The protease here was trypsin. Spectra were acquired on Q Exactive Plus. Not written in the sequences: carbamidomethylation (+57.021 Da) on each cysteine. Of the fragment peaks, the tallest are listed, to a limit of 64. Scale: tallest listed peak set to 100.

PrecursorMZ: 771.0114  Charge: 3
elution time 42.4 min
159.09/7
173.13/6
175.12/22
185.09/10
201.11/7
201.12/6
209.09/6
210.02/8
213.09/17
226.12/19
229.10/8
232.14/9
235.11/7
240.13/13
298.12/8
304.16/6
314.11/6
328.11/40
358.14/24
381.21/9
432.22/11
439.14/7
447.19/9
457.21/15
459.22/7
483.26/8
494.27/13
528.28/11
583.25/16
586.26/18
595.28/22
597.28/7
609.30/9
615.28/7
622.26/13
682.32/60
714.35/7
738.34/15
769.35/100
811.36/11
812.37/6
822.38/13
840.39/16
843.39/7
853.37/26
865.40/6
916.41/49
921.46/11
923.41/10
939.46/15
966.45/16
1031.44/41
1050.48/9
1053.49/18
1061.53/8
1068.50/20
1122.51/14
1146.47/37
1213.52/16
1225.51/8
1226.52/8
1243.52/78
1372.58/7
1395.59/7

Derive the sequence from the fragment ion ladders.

The precursor is at m/z 771.0114, its charge is 3+, and its neutral mass is 2310.012 Da.

y series (read from the C-terminus; start 19.018, water plus a proton):
y1 175.12: +156.10 = R
y2 304.16: +129.04 = E
y3 432.22: +128.06 = Q
y4 595.28: +163.06 = Y
y5 682.32: +87.04 = S
y6 769.35: +87.03 = S
y7 916.41: +147.06 = F
y8 1031.44: +115.03 = D
y9 1146.47: +115.03 = D
y10 1243.52: +97.05 = P
y11 1372.58: +129.06 = E
Step from the final y ion to the whole peptide (MH+): 938.44 = an unresolved gap

The b ions, taken from the N-terminus, build up from a proton (1.007):
b? 483.26: +482.25 = an unresolved gap
b? 840.39: +357.13 = an unresolved gap
b? 939.46: +99.07 = V
b? 1068.50: +129.04 = E

So far the sequence reads (482.25 Da)(357.13 Da)VEPDDFSSYQER, with masses in place of the unread parts.

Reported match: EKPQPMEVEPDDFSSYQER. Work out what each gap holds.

Gap 482.25 -> EKPQ (482.249)
Gap 357.13 -> PME (357.136)
Whole peptide: calculated 2310.011 Da, measured 2310.012.

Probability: 99%
Assignments: {"175.12": "y1", "185.09": "int(PD-CO)", "201.11": "int(PM-CO)", "213.09": "int(PD)", "226.12": "int(PQ)", "229.10": "int(PM)", "235.11": "int(FS)", "240.13": "b2-H2O", "304.16": "y2", "328.11": "int(PDD)", "358.14": "int(PME)", "432.22": "y3", "457.21": "int(PMEV)", "483.26": "b4", "583.25": "int(PQPME)", "586.26": "int(PMEVE)", "595.28": "y4", "622.26": "y10²⁺", "682.32": "y5", "769.35": "y6", "822.38": "b7-H2O", "840.39": "b7", "916.41": "y7", "921.46": "b8-H2O", "939.46": "b8", "1031.44": "y8", "1050.48": "b9-H2O", "1068.50": "b9", "1146.47": "y9", "1225.51": "y10-H2O", "1226.52": "y10-H2O isotope", "1243.52": "y10", "1372.58": "y11"}